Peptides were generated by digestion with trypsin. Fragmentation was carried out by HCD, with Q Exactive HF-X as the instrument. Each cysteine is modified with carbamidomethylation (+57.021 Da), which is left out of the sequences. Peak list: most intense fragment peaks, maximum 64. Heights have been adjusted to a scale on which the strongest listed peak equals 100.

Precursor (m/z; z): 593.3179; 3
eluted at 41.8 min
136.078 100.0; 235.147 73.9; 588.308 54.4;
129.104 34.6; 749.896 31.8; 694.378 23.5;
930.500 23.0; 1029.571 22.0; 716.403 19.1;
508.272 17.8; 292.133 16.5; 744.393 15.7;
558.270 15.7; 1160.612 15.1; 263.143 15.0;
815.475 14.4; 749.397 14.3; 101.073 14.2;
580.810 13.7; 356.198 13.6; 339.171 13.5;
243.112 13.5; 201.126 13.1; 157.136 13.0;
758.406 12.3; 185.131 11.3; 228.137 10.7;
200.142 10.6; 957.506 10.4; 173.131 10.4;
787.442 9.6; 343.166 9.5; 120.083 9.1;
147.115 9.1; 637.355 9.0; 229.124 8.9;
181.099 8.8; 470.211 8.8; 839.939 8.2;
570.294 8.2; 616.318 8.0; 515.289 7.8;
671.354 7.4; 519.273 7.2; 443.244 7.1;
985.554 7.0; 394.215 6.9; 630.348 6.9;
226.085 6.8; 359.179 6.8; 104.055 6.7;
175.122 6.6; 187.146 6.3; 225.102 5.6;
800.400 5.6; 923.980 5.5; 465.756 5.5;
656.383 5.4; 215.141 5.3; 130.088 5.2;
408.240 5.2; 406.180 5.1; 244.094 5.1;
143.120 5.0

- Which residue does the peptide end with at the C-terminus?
  Lysine, written K.

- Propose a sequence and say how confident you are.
  VYQNLMVDVKPTNEK
Conf.: almost certain, 99%

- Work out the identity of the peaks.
  y1 147.115; y5 588.308; y6 716.403; y7 815.475; y7^2+ 408.240; y8 930.500; y8^2+ 465.756; y9 1029.571; y9^2+ 515.289; y10 1160.612; y10^2+ 580.810; y11^2+ 637.355; y12^2+ 694.378; y13^2+ 758.406; y14^2+ 839.939; b2 263.143; y1-18 129.104; y1-17 130.088; y5-18 570.294; y13-18^2+ 749.397; y13-17^2+ 749.896; a2 235.147; internal-NL-28 200.142; internal-NE-18 226.085; internal-NL 228.137; internal-QN 243.112; internal-NE 244.094; internal-YQ 292.133; internal-QNL 356.198; internal-NLM 359.179; internal-YQN 406.180; immonium Q 101.073; immonium M 104.055; immonium Y 136.078

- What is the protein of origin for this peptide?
  N-acetylmuramic acid 6-phosphate etherase (murQ, A0AAW8RF47, Carnobacterium divergens), residues 219 to 233; it is shared, with other genes numbering 1.

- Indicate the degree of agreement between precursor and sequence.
  Error +13.4 ppm vs. calculated m/z 593.3100.

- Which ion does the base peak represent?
  The m/z 136.078 peak is immonium Y, meaning the immonium ion of tyrosine.

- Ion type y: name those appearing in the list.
  y1, y5, y6, y7, y8, y9, y10, y11, y12, y13 and y14.